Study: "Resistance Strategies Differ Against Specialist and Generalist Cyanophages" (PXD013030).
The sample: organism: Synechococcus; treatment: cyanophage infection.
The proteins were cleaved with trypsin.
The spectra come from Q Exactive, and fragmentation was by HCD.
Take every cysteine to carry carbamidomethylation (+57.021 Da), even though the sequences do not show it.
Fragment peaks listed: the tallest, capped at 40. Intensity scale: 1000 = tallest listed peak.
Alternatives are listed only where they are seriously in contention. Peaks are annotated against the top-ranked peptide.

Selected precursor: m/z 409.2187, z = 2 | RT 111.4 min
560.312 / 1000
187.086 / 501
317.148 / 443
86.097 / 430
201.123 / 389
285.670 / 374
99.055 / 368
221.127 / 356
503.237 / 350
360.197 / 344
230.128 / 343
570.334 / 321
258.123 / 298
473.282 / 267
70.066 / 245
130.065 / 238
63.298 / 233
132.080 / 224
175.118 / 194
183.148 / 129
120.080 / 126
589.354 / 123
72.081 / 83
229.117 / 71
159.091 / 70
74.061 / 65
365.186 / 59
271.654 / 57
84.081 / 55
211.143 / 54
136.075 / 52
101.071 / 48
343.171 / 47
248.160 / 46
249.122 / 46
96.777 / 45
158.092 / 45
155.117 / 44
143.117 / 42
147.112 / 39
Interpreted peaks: 175.118 y1 +R, 360.197 y3 +AN, 473.282 y4 +L, 560.312 y5 +S, 258.123 b2 +AW, 158.092 y1-NH3, 343.171 y3-NH3, 271.654 y5-H2O++, 365.186 y6-NH3++, 230.128 a2, 86.097 imm(L/I), 159.091 imm(W)
Peptide: AWSLANR, probability 0.95
Modified residues: none; Elemental formula: C36H56N12O10; Calculated monoisotopic mass: 816.4242 Da; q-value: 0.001; Stretches of unproven order: A1-W2, A5-N6